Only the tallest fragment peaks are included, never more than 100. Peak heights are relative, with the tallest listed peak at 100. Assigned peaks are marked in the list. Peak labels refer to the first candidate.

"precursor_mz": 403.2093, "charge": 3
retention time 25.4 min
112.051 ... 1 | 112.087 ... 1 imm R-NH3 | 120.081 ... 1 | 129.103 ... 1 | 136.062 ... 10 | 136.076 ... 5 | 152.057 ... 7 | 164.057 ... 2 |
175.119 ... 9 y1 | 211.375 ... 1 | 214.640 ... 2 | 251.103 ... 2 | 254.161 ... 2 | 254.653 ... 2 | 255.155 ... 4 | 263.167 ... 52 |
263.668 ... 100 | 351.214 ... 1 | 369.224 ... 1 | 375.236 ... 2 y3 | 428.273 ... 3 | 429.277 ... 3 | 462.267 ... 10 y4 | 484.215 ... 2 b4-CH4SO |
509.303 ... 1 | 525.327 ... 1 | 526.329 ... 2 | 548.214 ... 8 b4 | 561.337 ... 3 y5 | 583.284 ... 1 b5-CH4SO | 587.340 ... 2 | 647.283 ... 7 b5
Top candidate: M(ox)REDVVSSIR
Assignment confidence: 0.99
Competing matches: none in contention
PTMs: oxidation on M1 | Formula: C48H86N16O18S | Monoisotopic mass: 1206.6027 Da | Intensity explained: 17% | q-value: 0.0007 | Order not fixed by the main ion series: M1-D4, S8-I9

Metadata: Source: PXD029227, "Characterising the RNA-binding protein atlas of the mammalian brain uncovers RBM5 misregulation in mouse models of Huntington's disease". Sample species: Mus musculus. Digest: trypsin. Fragmentation type: HCD.